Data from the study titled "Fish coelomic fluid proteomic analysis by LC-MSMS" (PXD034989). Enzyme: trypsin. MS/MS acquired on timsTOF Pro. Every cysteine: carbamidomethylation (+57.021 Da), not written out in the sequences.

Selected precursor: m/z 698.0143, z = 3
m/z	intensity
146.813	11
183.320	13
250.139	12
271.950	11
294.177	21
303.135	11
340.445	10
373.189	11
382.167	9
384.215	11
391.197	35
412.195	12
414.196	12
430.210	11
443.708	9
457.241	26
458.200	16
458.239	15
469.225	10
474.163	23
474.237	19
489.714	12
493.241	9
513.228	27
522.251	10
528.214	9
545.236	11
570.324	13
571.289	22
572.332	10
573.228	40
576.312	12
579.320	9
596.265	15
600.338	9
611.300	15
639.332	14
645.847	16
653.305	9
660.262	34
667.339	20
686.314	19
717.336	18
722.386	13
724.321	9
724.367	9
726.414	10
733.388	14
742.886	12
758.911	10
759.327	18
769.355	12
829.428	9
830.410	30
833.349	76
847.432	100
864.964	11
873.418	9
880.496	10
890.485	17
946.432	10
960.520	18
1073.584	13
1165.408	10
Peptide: SVDPNM(ox)VLM(ox)LLNYLYFK
Estimated confidence: near certain
Next best: -
Mods: oxidation on M6 and oxidation on M9
Molecular formula: C97H150N20O27S2
Monoisotopic mass: 2091.0421 Da
Share of listed intensity explained: 40%
Bond coverage: 10 of 16
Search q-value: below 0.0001
Protein: Serpin peptidase inhibitor, clade D (heparin cofactor), member 1 (serpind1, A0A8C9XFF1)
Marked peaks: y2+ at 294.177, internal LNY at 391.197, y3+ at 457.241, internal DPNM(ox) at 474.163, internal NM(ox)VL at 474.237, b5+ at 513.228, y4+ at 570.324, internal PNM(ox)VL at 571.289, b6-CH4SO+ at 596.265, b6+ at 660.262, y5+ at 733.388, b7+ at 759.327, y6-NH3+ at 830.410, y6+ at 847.432, y7+ at 960.520, y8+ at 1073.584